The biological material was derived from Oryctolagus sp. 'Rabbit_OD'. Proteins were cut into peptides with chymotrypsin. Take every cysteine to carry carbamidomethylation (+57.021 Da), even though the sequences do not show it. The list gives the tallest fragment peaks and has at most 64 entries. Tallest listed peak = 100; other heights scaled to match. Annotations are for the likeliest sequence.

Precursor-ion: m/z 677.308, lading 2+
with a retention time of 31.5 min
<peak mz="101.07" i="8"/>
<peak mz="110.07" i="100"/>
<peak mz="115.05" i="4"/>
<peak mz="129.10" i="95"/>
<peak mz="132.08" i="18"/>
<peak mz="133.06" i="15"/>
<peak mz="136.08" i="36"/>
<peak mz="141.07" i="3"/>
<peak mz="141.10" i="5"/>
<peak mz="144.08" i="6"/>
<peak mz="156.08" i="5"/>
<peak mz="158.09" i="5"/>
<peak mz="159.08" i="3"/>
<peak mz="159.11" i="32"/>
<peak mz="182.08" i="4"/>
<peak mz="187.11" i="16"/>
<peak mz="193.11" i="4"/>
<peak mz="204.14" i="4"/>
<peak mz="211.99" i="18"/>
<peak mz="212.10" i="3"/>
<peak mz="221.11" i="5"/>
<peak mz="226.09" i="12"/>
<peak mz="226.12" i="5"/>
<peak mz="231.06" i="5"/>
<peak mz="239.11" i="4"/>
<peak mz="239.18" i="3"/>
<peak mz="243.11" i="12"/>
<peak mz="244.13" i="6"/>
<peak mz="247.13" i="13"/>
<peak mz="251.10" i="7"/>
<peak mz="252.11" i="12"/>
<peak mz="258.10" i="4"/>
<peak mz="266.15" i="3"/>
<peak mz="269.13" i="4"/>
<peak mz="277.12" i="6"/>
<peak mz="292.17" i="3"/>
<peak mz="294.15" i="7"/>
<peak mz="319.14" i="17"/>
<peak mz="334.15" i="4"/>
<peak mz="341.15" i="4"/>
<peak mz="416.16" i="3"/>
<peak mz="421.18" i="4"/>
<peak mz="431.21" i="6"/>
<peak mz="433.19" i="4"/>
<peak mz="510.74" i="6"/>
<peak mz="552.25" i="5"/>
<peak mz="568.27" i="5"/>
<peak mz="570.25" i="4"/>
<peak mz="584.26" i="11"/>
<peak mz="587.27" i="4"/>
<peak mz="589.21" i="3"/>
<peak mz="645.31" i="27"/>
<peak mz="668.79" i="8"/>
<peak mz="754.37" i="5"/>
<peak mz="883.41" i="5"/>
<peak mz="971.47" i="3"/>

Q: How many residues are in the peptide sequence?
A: A total of 11 residues.

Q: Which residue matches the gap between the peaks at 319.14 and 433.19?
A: Taking the difference yields 114.05, in agreement with asparagine (N), residue mass 114.04.

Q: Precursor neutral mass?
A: By the relation M = (m/z − 1.00728) × 2, M is 1352.601 Da.

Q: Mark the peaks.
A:
y1 +Y: 182.08
y2 +H: 319.14
y3 +N: 433.19
y4 +H: 570.25
y6 +AL: 754.37
y7 +E: 883.41
y8 2+ +H: 510.74
y9 2+ +M[Oxidation]: 584.26
b2 +SV: 187.11
b3 +M[Oxidation]: 334.15
y3-NH3: 416.16
a2: 159.11
precursor-CH4SO 2+: 645.31
precursor-NH3 2+: 668.79
internal HN: 252.11
Imm-H: 110.07
Imm-Y: 136.08

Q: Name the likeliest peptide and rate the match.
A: {"SVM[Oxidation]HEALHNHY": 0.99}

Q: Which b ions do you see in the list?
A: b2 and b3.

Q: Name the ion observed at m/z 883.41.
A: The peak at m/z 883.41 is y7: the last 7 residues (EALHNHY), charge 1+.

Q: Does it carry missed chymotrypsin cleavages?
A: 1 missed: after L7.